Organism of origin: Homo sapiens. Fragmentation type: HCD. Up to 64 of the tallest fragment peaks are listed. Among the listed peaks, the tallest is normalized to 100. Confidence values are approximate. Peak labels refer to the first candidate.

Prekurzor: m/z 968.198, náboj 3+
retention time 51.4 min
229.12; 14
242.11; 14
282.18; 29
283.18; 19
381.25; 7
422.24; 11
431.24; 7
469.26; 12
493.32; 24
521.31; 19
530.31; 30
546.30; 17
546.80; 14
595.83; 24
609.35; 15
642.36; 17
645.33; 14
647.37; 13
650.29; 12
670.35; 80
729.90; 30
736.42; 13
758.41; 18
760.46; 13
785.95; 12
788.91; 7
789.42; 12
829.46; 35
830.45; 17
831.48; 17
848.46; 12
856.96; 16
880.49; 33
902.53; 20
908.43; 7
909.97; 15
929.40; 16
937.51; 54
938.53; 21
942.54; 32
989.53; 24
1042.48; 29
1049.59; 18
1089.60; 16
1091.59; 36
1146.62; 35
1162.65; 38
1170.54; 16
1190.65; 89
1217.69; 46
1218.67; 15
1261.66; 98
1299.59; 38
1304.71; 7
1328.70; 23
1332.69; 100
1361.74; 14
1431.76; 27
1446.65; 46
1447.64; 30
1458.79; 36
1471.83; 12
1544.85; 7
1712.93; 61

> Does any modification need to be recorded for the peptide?
Yes: deamidation on N18.

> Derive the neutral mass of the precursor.
With 1.00728 as the proton mass, (m/z − 1.00728) × 3 = 2901.572 Da.

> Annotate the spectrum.
1332.69 (y13+), 1261.66 (y12+), 1190.65 (b12+), 670.35 (b6+), 1712.93 (y17+), 937.51 (b9+), 1091.59 (b11+), 829.46 (y8+), 1146.62 (y11+), 880.49 (b8+), 942.54 (y9+), 530.31 (y5+), 282.18 (int. PAL), 1431.76 (y14+), 595.83 (b12++), 521.31 (int. PLGPGV), 758.41 (y7+), 642.36 (a6+), 546.30 (b11++), 1089.60 (y10+), 856.96 (y17++), 229.12 (int. EV), 645.33 (y6+), 736.42 (b15++), 469.26 (b9++), 785.95 (b16++), 1471.83 (b15+), 848.46 (y17-NH3++), 381.25 (int. VPAL), 1544.85 (y15+), 431.24 (y4+)

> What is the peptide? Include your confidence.
ERGEVVPLGPGVPALVAN(+0.98)GFLALDVAANR 98%

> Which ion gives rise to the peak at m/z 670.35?
m/z 670.35, ion b6+, the first 6 residues (ERGEVV), charge 1+.

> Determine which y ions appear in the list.
y4, y5, y6, y7, y8, y9, y10, y11, y12, y13, y14, y15 and y17.

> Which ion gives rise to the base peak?
That's y13+ at m/z 1332.69, in other words the last 13 residues (ANGFLALDVAANR), charge 1+.